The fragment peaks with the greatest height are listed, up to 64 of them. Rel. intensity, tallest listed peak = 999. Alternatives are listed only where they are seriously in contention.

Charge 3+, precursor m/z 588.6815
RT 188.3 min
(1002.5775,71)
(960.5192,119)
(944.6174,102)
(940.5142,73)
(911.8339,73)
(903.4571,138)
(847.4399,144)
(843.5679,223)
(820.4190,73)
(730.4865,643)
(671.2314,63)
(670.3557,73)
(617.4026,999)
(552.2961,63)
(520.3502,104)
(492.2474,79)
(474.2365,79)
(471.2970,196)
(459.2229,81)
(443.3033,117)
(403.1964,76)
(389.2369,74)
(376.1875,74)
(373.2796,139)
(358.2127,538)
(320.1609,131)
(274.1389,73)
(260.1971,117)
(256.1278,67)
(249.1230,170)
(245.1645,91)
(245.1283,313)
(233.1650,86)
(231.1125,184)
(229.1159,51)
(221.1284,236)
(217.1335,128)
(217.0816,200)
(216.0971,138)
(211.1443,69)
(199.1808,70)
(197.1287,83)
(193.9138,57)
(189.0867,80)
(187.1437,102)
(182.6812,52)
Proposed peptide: TATFALTNTLLPFLLK (prob. 99%)
Modifications: none; Theoretical neutral mass: 1763.0233 Da; Mass error: -0.4 ppm; Intensity explained: 74%; Cleavages seen: 9 of 15; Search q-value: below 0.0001; Taxon: Chlorobaculum tepidum; Stretches of unproven order: T1-T3, F4-A5, L6-N8, L15-K16
Labelled peaks:
187.1437 → y3 2+
211.1443 → int LP
216.0971 → int TN
217.1335 → int PF-CO
221.1284 → int TF-CO
231.1125 → int TF-H2O
245.1283 → int PF
249.1230 → int TF
256.1278 → b3-H2O
260.1971 → y2
274.1389 → b3
320.1609 → int ATF
358.2127 → int LPF
373.2796 → y3
403.1964 → b4-H2O
471.2970 → int LLPF
474.2365 → b5-H2O
492.2474 → b5
520.3502 → y4
617.4026 → y5
730.4865 → y6
820.4190 → b8
843.5679 → y7
903.4571 → b9-H2O
944.6174 → y8

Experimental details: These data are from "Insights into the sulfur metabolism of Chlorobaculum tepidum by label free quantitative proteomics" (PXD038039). The sample under study is from Chlorobaculum tepidum TLS. Conditions of this sample: material: whole cell lysate; time: 20 hours post incubation. enzyme=trypsin. Frag. method: HCD.